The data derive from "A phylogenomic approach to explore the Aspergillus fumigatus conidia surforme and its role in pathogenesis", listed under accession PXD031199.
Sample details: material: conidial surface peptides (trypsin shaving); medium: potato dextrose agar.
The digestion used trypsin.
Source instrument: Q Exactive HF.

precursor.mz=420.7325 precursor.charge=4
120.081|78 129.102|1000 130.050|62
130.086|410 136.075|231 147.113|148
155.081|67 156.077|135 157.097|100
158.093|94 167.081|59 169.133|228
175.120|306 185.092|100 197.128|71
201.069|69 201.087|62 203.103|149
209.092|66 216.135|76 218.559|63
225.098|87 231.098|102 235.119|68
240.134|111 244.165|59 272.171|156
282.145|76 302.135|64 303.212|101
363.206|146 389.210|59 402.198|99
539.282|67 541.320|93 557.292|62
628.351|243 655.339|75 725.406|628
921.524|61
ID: TTEAVKEPVPSTHKR
Chance of being right: 99%
Modified residues: none; Precursor mass error: +0.4 ppm; Intensity explained: 33%; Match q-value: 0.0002; Source protein: Pre-rRNA-processing protein RIX1 (ALT_6445, A0AAN4PMP6); Residues: 653-667; Residues the ladder does not order: E3-E7, P8-V9, T12-H13
Ion assignments: y1 175.120; y2 303.212; y4 541.320; y5 628.351; y6 725.406; y6++ 363.206; y8 921.524; b2 203.103; y1-NH3 158.093; b2-H2O 185.092; int. TEA 302.135